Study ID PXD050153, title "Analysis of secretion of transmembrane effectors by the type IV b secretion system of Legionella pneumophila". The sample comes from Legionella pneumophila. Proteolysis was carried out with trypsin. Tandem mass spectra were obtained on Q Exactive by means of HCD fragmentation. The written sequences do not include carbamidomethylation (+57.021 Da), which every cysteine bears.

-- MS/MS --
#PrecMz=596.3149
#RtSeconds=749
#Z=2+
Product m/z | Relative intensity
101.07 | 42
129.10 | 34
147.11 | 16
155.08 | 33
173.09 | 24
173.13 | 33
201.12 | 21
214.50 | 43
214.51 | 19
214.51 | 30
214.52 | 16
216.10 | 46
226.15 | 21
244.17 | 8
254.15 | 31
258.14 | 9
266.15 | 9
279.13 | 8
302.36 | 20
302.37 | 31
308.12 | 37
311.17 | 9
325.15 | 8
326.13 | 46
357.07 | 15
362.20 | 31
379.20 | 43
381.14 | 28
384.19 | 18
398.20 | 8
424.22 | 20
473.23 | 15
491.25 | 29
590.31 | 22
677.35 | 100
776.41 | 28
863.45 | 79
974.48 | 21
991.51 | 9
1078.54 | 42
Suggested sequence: ISQSVSVESQK (99%)
PTMs: none; Calculated mass: 1190.6143 Da; Mass error: +0.8 ppm; Matched intensity: 54%; Cleavages seen: 9 of 10; Measured neutral mass: 1190.615 Da; Residues whose order the peaks leave open: S9-Q10
Peak annotations:
147.11: y1 +K
362.20: y3 +SQ
491.25: y4 +E
590.31: y5 +V
677.35: y6 +S
776.41: y7 +V
863.45: y8 +S
991.51: y9 +Q
1078.54: y10 +S
201.12: b2 +IS
129.10: y1-H2O
258.14: y2-NH3
473.23: y4-H2O
974.48: y9-NH3
311.17: b3-H2O
398.20: b4-H2O
173.13: a2
216.10: internal-SQ
101.07: imm(Q)